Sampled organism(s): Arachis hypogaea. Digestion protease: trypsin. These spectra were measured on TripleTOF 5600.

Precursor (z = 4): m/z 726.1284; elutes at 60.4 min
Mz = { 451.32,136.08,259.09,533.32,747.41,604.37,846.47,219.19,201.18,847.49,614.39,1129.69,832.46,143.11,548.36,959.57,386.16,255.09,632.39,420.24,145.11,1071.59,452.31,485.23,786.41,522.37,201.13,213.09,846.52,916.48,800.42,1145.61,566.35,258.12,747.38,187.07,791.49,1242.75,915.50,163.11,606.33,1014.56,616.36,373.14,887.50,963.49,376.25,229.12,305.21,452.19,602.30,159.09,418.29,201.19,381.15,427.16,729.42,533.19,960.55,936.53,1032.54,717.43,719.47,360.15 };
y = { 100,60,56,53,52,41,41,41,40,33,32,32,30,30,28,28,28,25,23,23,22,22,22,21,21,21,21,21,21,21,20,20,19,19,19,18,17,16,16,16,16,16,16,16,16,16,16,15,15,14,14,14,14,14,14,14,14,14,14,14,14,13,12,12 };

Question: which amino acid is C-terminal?
Lysine [K].

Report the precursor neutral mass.
Taking the proton mass 1.00728 off the m/z and then multiplying by 4 gives 2900.484 Da.

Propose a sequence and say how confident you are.
[iTRAQ8plex]-DLVDVLLGIQEDAAMVDGEYK[iTRAQ8plex]
Certainty: 0.99

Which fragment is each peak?
136.08 immonium Y; 305.21 cleaved tag; 420.24 b1; 451.32 y1; 533.32 b2; 614.39 y2; 632.39 b3; 729.42 b4-H2O; 747.41 b4; 959.57 b6; 963.49 y15-NH3++; 1014.56 y6; 1129.69 b8; 1242.75 b9